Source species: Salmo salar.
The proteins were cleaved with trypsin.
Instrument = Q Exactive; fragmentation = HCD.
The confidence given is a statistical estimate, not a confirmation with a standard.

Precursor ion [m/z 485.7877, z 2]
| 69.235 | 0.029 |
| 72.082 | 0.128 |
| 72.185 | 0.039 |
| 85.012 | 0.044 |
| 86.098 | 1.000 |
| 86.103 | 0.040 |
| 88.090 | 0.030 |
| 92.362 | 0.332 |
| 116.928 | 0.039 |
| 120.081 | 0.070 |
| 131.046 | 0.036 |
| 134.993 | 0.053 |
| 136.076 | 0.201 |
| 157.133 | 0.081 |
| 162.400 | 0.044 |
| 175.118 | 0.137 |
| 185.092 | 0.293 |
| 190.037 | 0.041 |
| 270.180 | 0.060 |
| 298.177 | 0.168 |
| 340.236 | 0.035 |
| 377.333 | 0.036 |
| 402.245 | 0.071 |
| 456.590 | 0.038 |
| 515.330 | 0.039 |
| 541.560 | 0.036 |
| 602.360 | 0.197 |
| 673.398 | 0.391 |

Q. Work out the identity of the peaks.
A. {"immonium V": 72.082, "immonium L/I": 86.098, "y1": 175.118, "b2": 185.092, "a3": 270.180, "b3": 298.177, "y3": 402.245, "y4": 515.330, "y5": 602.360, "y6": 673.398}

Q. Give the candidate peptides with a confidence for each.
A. [Acetyl]-AALASLVQR, probability 99%

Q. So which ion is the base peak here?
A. m/z 86.098, ion immonium L/I, the immonium ion of leucine or isoleucine.

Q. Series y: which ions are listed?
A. y1, y3, y4, y5 and y6.

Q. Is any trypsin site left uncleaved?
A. None.

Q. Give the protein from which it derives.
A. Adenylyl cyclase-associated protein (LOC106588477, A0A1S3Q0Q2), residues 2 to 10.